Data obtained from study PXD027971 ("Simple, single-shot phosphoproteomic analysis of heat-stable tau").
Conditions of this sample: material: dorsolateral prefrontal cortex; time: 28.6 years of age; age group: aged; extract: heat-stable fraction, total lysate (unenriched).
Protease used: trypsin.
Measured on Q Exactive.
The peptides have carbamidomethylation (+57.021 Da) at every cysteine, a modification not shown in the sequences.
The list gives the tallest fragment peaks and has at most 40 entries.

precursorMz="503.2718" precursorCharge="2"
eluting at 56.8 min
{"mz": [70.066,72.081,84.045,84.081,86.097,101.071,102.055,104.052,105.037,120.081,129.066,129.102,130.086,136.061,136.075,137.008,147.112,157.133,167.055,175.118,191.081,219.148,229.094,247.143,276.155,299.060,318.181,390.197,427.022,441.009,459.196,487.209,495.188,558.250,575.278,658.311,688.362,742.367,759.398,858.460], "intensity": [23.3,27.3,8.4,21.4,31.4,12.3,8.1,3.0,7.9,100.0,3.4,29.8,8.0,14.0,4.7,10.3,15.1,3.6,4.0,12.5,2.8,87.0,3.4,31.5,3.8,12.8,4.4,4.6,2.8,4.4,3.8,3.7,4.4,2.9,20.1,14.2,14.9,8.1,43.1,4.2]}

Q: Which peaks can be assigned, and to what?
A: y1 +K at 147.112, y2 +E at 276.155, y3 +N at 390.197, y5 +AN at 575.278, y6 +L at 688.362, y7 +A at 759.398, y8 +V at 858.460, b2 +FV at 247.143, b3 +A at 318.181, y1-H2O at 129.102, y1-NH3 at 130.086, y4-NH3 at 487.209, y5-NH3 at 558.250, y7-NH3 at 742.367, a2 at 219.148, NN internal at 229.094, imm(V) at 72.081, imm(E-H2O) at 84.045, imm(K-NH3) at 84.081, imm(L/I) at 86.097, imm(E) at 102.055, imm(F) at 120.081

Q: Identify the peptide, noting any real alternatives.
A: {"FVALANNEK": "confident"}

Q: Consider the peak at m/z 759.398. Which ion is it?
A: The ion y7 gives the peak at m/z 759.398; it corresponds to the last 7 residues (ALANNEK), charge 1+.

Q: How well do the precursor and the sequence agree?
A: A theoretical m/z of 503.2718 puts the error at 0.0 ppm.

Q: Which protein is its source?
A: DNA fragmentation factor subunit alpha (DFFA, F7HGW2, Macaca mulatta), residues 85 to 93; number of other genes with the same peptide: 1.

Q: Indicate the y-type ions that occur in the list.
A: y1, y2, y3, y5, y6, y7 and y8.